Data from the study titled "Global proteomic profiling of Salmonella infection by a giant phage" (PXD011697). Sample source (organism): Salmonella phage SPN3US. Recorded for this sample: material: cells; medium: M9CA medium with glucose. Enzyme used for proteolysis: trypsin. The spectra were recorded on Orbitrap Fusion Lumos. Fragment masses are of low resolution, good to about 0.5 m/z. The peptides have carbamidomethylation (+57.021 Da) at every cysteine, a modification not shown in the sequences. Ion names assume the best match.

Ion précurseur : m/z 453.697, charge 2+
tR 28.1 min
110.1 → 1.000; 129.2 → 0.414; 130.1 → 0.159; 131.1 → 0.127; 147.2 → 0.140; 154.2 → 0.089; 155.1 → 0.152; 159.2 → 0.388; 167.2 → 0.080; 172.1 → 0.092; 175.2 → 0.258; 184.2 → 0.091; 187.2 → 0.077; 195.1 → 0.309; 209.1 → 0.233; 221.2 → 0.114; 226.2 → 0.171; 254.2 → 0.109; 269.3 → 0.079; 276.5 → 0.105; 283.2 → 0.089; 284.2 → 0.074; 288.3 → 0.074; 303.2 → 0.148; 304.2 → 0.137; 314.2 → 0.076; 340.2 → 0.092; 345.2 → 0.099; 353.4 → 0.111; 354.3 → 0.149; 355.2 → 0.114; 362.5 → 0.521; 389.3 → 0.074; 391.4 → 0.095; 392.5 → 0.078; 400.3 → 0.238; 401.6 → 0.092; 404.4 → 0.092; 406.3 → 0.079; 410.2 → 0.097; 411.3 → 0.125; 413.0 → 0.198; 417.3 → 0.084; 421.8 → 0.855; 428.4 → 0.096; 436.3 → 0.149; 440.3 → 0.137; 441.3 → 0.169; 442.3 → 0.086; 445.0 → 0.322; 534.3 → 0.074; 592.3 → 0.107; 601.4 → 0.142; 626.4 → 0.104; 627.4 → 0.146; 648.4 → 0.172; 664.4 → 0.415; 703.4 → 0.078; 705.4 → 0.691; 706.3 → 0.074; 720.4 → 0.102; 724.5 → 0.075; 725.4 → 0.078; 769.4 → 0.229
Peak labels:
- y1 +R, 175.2
- y6, 769.4
- b2 +HG, 195.1
- a2, 167.2
- precursor-H2O++, 445.0
Proposed sequence: HGNFM(+15.99)ER, probability 95%
Modified residues: oxidation on M5
Molecular formula: C37H55N13O12S
Cleavages seen: 3 of 6
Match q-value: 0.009
Protein match: DUF4376 domain-containing protein (SPN3US_0161, G5DEQ4)
Residues: 27-33
Species: Salmonella phage
Observed mass: 905.379 Da
Residues the ladder does not order: N3-E6